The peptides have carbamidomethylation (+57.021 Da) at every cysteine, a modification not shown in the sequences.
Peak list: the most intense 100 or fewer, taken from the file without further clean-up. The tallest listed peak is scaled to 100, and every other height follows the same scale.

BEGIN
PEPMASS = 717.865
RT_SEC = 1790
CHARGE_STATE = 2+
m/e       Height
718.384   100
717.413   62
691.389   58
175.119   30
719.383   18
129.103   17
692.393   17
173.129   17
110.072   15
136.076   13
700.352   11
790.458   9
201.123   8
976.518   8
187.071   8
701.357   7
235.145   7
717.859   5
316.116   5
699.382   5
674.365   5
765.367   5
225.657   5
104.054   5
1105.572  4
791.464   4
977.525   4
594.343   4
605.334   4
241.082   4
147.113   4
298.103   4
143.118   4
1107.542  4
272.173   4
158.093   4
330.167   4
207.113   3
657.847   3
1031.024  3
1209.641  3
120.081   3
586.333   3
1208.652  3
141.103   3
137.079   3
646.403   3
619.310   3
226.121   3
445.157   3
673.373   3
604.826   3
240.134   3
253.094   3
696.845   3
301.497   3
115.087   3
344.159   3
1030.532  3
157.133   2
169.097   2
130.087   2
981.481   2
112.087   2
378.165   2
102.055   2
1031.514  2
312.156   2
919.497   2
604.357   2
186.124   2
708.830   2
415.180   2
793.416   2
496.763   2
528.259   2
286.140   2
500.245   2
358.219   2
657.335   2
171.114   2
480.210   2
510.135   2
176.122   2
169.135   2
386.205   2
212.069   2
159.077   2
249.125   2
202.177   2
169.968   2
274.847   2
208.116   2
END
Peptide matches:
- SIEEGEVPPPAGPR (prob. 0.99)
PTMs: none
Formula: C62H99N17O22
Monoisotopic mass: 1433.7151 Da
Matched intensity: 36%
Bond coverage: 9 of 13
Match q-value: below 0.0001
Residues the ladder does not order: S1-I2, P9-G12
Fragment matches:
- immonium E, 102.055
- immonium R-17, 112.087
- internal PA-28, 141.103
- y1-17, 158.093
- internal EG-28, 159.077
- internal PA, 169.097
- a2, 173.129
- y1, 175.119
- y1+i, 176.122
- internal EG, 187.071
- b2, 201.123
- internal PAG, 226.121
- y2, 272.173
- internal GEV, 286.140
- internal EEG-18, 298.103
- b3-18, 312.156
- internal EEG, 316.116
- b3, 330.167
- internal EGEV, 415.180
- internal EEGE, 445.157
- y6, 594.343
- y7-17, 674.365
- y7, 691.389
- y7+i, 692.393
- y8, 790.458
- y8+i, 791.464
- y9, 919.497
- y10, 976.518
- y10+i, 977.525
- y11, 1105.572

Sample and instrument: Organism of origin: Streptomyces peucetius subsp. caesius. The proteins were cleaved with trypsin. Spectra from Q Exactive HF, fragmentation method HCD.